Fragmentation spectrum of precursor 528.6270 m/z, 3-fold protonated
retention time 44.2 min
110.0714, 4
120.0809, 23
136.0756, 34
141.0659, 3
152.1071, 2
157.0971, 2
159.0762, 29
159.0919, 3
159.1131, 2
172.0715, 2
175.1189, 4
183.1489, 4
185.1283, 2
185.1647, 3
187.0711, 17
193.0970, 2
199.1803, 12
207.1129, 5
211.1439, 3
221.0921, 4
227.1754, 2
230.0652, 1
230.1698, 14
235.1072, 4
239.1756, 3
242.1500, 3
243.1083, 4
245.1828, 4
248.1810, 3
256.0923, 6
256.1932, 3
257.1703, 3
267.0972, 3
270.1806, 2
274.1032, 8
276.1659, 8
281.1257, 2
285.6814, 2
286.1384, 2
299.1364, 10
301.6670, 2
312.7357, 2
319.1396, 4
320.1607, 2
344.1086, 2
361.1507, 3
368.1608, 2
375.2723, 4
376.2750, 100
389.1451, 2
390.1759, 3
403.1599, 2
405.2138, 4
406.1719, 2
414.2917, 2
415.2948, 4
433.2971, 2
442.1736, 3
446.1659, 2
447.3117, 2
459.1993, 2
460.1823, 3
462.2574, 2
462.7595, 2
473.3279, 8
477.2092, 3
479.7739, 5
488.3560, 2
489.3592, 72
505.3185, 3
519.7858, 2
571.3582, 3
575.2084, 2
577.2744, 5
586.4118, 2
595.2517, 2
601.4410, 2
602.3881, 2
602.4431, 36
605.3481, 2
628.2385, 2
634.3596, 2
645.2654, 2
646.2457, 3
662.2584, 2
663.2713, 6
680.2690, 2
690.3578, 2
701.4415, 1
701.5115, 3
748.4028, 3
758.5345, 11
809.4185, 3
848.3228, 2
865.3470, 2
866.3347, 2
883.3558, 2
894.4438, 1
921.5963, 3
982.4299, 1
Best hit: DASFGNAYGVLIK(+229.16) (99%)
Chemical formula: C70[13C]4H115N16[15N]O21
Precursor mass error: +2.1 ppm
Bond coverage: 8 of 12
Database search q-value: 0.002
Precursor neutral mass: 1582.859 Da
Order taken from the database: D1-A2, F4-A7
Marked peaks: [(376.28, "y1"), (489.36, "y2"), (602.44, "y3"), (136.08, "Y immonium"), (159.08, "a2"), (120.08, "F immonium"), (187.07, "b2"), (230.17, "intact tag"), (199.18, "int LI-CO"), (758.53, "y5"), (274.10, "b3"), (256.09, "b3-H2O"), (663.27, "b7"), (207.11, "int SF-CO"), (243.11, "int GNA"), (221.09, "int YG"), (319.14, "int FGN"), (235.11, "int SF"), (245.18, "y2++"), (390.18, "int FGNA"), (921.60, "y6"), (701.51, "y4"), (460.18, "b5-H2O"), (646.25, "b7-NH3"), (172.07, "int GN"), (406.17, "int SFGN"), (883.36, "b9"), (227.18, "int LI"), (866.33, "b9-NH3"), (575.21, "b6-NH3"), (270.18, "int GVL"), (157.10, "int GV"), (403.16, "b4-H2O"), (865.35, "b9-H2O"), (645.27, "b7-H2O"), (320.16, "int YGV"), (193.10, "int YG-CO"), (982.43, "b10")]

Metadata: Material from Oceanidesulfovibrio marinus was analysed. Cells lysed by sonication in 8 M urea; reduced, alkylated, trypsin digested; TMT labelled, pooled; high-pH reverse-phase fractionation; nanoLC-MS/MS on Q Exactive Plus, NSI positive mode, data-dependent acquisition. Proteolysis: trypsin. Instrument: Q Exactive Plus; fragmentation: HCD.